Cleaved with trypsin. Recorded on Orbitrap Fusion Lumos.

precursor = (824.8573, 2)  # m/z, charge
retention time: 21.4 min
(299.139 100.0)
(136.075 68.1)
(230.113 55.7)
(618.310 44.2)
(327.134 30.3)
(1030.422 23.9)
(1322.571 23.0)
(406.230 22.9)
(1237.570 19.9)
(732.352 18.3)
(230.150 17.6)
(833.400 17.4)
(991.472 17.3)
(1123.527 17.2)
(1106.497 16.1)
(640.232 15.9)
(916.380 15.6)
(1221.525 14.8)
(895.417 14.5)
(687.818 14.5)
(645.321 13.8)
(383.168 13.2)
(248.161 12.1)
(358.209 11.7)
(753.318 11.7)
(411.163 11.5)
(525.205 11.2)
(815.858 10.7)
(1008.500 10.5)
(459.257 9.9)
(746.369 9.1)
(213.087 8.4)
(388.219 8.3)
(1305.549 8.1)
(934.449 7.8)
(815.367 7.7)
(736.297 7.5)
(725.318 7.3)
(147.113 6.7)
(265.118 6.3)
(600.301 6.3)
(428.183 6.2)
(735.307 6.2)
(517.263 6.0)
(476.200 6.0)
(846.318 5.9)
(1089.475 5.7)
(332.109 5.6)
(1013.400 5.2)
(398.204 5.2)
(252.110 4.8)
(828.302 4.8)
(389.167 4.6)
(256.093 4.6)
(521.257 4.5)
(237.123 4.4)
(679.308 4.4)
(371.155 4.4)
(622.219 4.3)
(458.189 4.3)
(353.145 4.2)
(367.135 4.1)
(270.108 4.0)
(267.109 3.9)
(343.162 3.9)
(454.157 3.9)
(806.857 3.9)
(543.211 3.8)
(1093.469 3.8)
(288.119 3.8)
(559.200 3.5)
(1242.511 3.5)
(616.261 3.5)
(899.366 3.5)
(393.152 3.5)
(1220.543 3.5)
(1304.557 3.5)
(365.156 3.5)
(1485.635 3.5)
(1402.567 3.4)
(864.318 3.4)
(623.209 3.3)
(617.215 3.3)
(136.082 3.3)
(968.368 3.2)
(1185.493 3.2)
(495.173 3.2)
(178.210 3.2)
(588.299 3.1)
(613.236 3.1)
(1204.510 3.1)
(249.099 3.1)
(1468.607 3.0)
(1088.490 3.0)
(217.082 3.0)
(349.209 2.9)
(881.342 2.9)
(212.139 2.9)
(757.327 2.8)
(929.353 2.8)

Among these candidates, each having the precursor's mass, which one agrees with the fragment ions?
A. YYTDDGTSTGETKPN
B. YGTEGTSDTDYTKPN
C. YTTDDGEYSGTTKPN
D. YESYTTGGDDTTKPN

Answer: A
Matched b and y fragment ions: 16 for A, 4 for B, 5 for C and 6 for D.

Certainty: probable
Peak assignments: 136.075 immonium Y; 212.139 int TK-H2O; 213.087 y2-NH3; 217.082 int TD; 230.113 y2; 230.150 int TK; 237.123 int YT-CO; 265.118 int YT; 270.108 int TGE-H2O; 288.119 int TGE; 299.139 a2; 327.134 b2; 332.109 int TDD; 358.209 y3; 389.167 int TGET; 428.183 b3; 459.257 y4; 495.173 int YTDD; 543.211 b4; 588.299 y5; 640.232 b5-H2O; 645.321 y6; 746.369 y7; 833.400 y8; 934.449 y9; 991.472 y10; 1088.490 y11-H2O; 1089.475 y11-NH3; 1106.497 y11; 1221.525 y12; 1304.557 y13-H2O; 1305.549 y13-NH3; 1322.571 y13; 1402.567 b13-NH3; 1468.607 y14-NH3; 1485.635 y14